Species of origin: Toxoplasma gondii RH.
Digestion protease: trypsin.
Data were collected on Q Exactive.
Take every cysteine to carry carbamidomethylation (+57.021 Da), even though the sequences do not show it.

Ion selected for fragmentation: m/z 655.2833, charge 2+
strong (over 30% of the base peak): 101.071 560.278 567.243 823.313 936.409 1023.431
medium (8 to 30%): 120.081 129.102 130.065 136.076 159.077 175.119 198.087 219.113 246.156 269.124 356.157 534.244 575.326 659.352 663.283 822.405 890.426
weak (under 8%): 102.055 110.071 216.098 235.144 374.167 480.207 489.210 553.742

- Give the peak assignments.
  175.119 y1, 534.244 y4, 663.283 y5, 823.313 y6, 936.409 y7, 1023.431 y8, 159.077 b2, 374.167 b4, 567.243 y9-H2O²⁺, 269.124 b3-H2O, 356.157 b4-H2O, 198.087 internal-SQ-H2O, 216.098 internal-SQ, 489.210 internal-QSIC, 101.071 Q immonium, 102.055 E immonium

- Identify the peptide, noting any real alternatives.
  ASQSICENNMR
Estimated confidence: 0.99
Lower-ranked matches: none

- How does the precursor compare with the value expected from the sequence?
  That is an error of -2.3 ppm, since the calculated m/z is 655.2848.

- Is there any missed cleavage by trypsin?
  None were missed.

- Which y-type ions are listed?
  y1, y4, y5, y6, y7 and y8.